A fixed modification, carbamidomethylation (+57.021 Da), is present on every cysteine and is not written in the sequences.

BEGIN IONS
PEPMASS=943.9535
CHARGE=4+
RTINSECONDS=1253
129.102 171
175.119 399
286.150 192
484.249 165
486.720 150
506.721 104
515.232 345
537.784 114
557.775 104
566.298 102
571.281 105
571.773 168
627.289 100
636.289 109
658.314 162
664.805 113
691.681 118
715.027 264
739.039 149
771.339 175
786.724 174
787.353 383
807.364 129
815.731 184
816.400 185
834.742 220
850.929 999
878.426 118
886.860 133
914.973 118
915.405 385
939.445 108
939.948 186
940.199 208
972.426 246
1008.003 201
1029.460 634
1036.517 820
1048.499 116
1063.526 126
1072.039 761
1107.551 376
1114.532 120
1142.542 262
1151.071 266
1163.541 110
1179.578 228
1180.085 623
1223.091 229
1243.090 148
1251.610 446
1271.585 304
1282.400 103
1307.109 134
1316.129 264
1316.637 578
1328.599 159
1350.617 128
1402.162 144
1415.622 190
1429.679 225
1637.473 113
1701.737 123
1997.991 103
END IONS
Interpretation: REPTSSEQGGLEGSGSAAGEGKPALSEEERQEQTKR
Est. probability: 99%
Modified residues: none; Molecular formula: C151H250N50O63; Monoisotopic mass: 3771.7896 Da; Precursor mass error: -1.2 ppm; Share of listed intensity explained: 85%; Bond coverage: 21 of 35; Protein match: UBX domain-containing protein 1 (UBXN1, Q04323); Precursor neutral mass: 3771.785 Da; Order not shown by the fragments: R1-E2, P3-T4, E20-G21, P23-E28, E29-K35
Ion assignments: 175.12 = y1; 286.15 = b2; 484.25 = b4; 486.72 = b9²⁺; 506.72 = b10-NH3²⁺; 515.23 = b10²⁺; 537.78 = y8²⁺; 571.28 = b5; 571.77 = b11²⁺; 627.29 = b12-H2O²⁺; 636.29 = b12²⁺; 658.31 = b6; 664.81 = b13²⁺; 715.03 = y19³⁺; 771.34 = b16-H2O²⁺; 786.72 = y22³⁺; 787.35 = b7; 807.36 = b17-NH3²⁺; 815.73 = y23³⁺; 834.74 = y24³⁺; 850.93 = y14²⁺; 914.97 = y15²⁺; 915.41 = b8; 939.45 = prec-H2O⁴⁺; 972.43 = b9; 1008.00 = y17²⁺; 1029.46 = b10; 1036.52 = y18²⁺; 1063.53 = y19-NH3²⁺; 1072.04 = y19²⁺; 1107.55 = y20²⁺; 1142.54 = b11; 1151.07 = y21²⁺; 1179.58 = y22²⁺; 1180.09 = y22²⁺ isotope; 1223.09 = y23²⁺; 1243.09 = y24-NH3²⁺; 1251.61 = y24²⁺; 1271.59 = b12; 1307.11 = y25-H2O²⁺; 1316.13 = y25²⁺; 1316.64 = y25²⁺ isotope; 1328.60 = b13; 1415.62 = b14; 1429.68 = y28²⁺; 1701.74 = b18; 1997.99 = y17-NH3

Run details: The sample material stems from Homo sapiens. Sample conditions: clinical group: histologically normal; time: fetal; material: testis; extract: basic reversed-phase peptide fractionation; method: basic reversed-phase fractionation, LTQ Orbitrap Elite; fraction: 02. MS/MS fragmentation: HCD.